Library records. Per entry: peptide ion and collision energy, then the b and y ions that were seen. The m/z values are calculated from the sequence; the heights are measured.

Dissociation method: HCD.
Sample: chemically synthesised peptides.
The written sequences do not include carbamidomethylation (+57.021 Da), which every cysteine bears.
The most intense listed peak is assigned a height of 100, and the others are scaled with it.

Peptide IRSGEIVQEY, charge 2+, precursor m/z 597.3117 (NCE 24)
182.081	33	y1
270.192	4	b2
311.124	19	y2
328.690	2	b6^2+
378.224	12	b7^2+
439.182	20	y3
442.253	23	b8^2+
506.775	39	b9^2+
538.251	6	y4
543.289	10	b5
656.373	48	b6
755.441	100	b7
883.500	91	b8
924.431	2	y8
1012.542	36	b9

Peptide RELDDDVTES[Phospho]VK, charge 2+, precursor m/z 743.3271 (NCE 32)
147.113	50	y1
246.181	24	y2
286.151	8	b2
413.180	8	y3
514.262	33	b4
629.289	37	b5
744.316	100	b6
843.384	62	b7
944.432	54	b8
1073.475	22	b9

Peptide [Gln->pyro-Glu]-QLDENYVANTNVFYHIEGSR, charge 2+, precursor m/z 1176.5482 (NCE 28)
175.119	13	y1
319.172	22	y3
448.215	59	y4
469.193	12	b4
561.299	18	y5
583.236	41	b5
698.358	35	y6
746.299	100	b6
803.902	10	y14^2+
845.368	24	b7
861.421	36	y7
885.434	10	y15^2+
942.455	9	y16^2+
1006.977	16	y17^2+
1008.490	43	y8
1107.558	14	y9
1221.601	19	y10
1322.649	24	y11
1436.692	50	y12
1507.729	69	y13
1606.797	22	y14

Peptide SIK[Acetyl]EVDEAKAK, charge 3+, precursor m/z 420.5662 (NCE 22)
147.113	2	y1
201.123	10	b2
209.145	4	y4^2+
218.150	3	y2
331.179	3	y6^2+
371.229	4	b3
380.714	3	y7^2+
417.282	4	y4
445.235	7	y8^2+
500.271	4	b4
530.288	100	y9^2+
546.325	4	y5
586.830	3	y10^2+
661.352	7	y6
760.420	6	y7
889.463	2	y8

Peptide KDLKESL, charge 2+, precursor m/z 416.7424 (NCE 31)
132.102	79	y1
219.134	74	y2
244.129	18	b2
307.679	6	b5^2+
348.177	6	y3
351.195	18	b6^2+
357.213	53	b3
476.271	76	y4
485.308	18	b4
589.356	50	y5
614.351	15	b5
701.383	15	b6
704.383	100	y6

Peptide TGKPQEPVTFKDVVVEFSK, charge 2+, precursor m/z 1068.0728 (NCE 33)
147.113	16	y1
234.145	42	y2
287.171	21	b3
381.213	54	y3
384.224	14	b4
510.256	50	y4
512.283	13	b5
609.324	39	y5
641.325	72	b6
708.393	33	y6
747.914	24	y13^2+
807.461	15	y7
812.435	13	y14^2+
837.446	20	b8
922.488	26	y8
924.991	74	y16^2+
1085.563	13	b10
1298.699	22	y11
1328.684	14	b12
1494.820	100	y13
1526.821	14	b14
1623.863	17	y14
1625.890	15	b15
1848.974	20	y16

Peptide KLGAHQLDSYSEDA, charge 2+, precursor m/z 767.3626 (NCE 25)
205.082	20	y2
242.186	5	b2
334.124	7	y3
370.245	3	b4
421.157	13	y4
432.240	2	b8^2+
475.756	6	b9^2+
507.304	14	b5
557.288	12	b10^2+
584.220	4	y5
600.804	27	b11^2+
635.362	9	b6
665.325	50	b12^2+
671.252	4	y6
722.839	100	b13^2+
748.446	13	b7
786.279	2	y7
863.473	16	b8
899.363	3	y8
950.505	11	b9
1027.422	3	y9
1113.569	27	b10
1164.480	2	y10
1200.601	11	b11
1292.539	3	y12
1329.643	6	b12

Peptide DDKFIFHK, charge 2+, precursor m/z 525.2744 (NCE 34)
147.113	100	y1
231.061	8	b2
284.172	49	y2
359.156	8	b3
410.247	29	y6^2+
431.240	39	y3
452.222	7	b7^2+
467.761	34	y7^2+
506.225	32	b4
544.324	34	y4
619.309	13	b5
691.393	78	y5
766.377	9	b6
819.488	10	y6
903.436	16	b7

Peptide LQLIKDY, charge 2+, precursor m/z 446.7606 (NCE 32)
182.081	24	y1
242.150	62	b2
297.108	8	y2
355.234	10	b3
425.203	100	y3
538.287	23	y4
651.371	28	y5
779.430	8	y6